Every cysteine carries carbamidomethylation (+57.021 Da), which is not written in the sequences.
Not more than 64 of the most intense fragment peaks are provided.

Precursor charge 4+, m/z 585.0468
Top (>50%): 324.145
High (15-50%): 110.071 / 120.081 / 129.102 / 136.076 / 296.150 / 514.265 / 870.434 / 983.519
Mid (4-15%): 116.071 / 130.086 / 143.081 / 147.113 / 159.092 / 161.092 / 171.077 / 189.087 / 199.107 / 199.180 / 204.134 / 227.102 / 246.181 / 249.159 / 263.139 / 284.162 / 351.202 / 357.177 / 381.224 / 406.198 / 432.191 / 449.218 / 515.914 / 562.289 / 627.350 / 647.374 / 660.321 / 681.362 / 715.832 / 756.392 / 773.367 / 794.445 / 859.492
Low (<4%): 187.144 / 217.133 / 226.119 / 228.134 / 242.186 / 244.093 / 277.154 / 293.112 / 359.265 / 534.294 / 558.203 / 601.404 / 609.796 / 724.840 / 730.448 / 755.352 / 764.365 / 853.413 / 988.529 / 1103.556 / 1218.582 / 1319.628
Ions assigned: imm. H (110.071) | imm. F (120.081) | y(1)-H2O (129.102) | y(1)-NH3 (130.086) | imm. Y (136.076) | y(1) (147.113) | a(2) (199.180) | y(7)³⁺ (296.150) | y(3) (381.224) | y(11)²⁺ (715.832) | b(7) (794.445) | y(18)-H2O²⁺ (1103.556)
Rank 1: ILPFHSVIYHEDDINYPHK - fairly confident
Calculated mass: 2336.1590 Da; Share of listed intensity explained: 33%; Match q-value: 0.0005; Stretches of unproven order: I1-V7, Y9-D12, D13-Y16, P17-H18

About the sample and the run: Source species: Mus musculus. Digested with trypsin. MS instrument: Orbitrap Exploris 480 | fragmentation: HCD.